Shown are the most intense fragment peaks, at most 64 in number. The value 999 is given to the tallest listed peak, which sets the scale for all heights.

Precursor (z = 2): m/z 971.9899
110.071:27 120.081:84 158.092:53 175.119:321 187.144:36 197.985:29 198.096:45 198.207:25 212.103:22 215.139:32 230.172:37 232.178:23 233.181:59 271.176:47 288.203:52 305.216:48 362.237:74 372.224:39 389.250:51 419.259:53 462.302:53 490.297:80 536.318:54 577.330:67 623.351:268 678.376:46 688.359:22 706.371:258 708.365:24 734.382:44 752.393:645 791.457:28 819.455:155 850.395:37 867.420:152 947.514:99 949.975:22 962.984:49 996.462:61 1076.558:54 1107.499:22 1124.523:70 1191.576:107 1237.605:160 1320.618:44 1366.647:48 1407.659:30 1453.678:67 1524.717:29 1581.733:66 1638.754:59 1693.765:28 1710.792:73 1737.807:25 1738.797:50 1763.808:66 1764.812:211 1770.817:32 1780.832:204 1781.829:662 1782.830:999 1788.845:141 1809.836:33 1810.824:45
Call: [TMTpro]-GGASELQEDESFTLR (very high, 99%)
Mass error: +2.5 ppm | Intensity explained: 57% | Bond coverage: 14 of 14 | Source protein: LLGL scribble cell polarity complex component 2 (LLGL2, Q6P1M3) | Species: Homo sapiens | Precursor neutral mass: 1941.965 Da
Ions assigned:
- imm(F), 120.081
- y1-NH3, 158.092
- y1, 175.119
- int TL-CO, 187.144
- int TL, 215.139
- y2-NH3, 271.176
- y2, 288.203
- tag ion, 305.216
- b1, 362.237
- y3-NH3, 372.224
- y3, 389.250
- b2, 419.259
- a3, 462.302
- b3, 490.297
- y4, 536.318
- b4, 577.330
- y5, 623.351
- a5, 678.376
- b5-H2O, 688.359
- b5, 706.371
- y6-H2O, 734.382
- y6, 752.393
- a6, 791.457
- b6, 819.455
- y7-NH3, 850.395
- y7, 867.420
- b7, 947.514
- precursor-H2O++, 962.984
- y8, 996.462
- b8, 1076.558
- y9-NH3, 1107.499
- y9, 1124.523
- b9, 1191.576
- y10, 1237.605
- b10, 1320.618
- y11, 1366.647
- b11, 1407.659
- y12, 1453.678
- y13, 1524.717
- y14, 1581.733
- b13-NH3, 1638.754

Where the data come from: Taxon: Homo sapiens. Conditions of this sample: material: cells. Protein digestion was performed with trypsin. Fragment ions were generated by HCD.